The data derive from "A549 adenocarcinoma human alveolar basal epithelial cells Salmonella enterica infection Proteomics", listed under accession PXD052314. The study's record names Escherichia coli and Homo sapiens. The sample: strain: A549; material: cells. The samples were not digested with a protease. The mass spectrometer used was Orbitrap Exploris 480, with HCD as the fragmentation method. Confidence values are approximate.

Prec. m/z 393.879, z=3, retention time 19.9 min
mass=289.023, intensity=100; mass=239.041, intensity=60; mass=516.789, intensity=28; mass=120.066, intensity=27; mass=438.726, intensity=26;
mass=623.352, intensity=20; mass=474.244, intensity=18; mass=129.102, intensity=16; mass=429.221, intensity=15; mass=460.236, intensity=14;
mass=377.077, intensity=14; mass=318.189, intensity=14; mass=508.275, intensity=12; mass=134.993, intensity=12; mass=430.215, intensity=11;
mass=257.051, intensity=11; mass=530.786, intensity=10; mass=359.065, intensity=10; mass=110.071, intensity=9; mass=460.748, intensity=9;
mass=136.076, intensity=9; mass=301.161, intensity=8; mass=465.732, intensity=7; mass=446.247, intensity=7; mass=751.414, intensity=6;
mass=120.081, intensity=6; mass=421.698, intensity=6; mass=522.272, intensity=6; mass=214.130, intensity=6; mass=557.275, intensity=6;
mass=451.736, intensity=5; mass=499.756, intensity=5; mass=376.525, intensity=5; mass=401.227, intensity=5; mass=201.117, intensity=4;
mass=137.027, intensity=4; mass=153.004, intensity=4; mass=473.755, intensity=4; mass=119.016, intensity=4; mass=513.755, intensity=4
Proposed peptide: RGSQQYRALT
Confidence: near certain
Modified residues: none
Formula: C49H82N18O16
Backbone bonds with an ion: 7 of 9
Observed mass: 1178.615 Da
Stretches of unproven order: R1-G2, Y6-R7
Interpreted peaks:
  120.066 y1+
  136.076 imm. Y
  214.130 b2+
  301.161 b3+
  401.227 a4+
  429.221 b4+
  430.215 b7-NH3++
  438.726 b7++
  465.732 b8-NH3++
  474.244 b8++
  522.272 b9-NH3++
  530.786 b9++
  557.275 b5+
  623.352 y5+
  751.414 y6+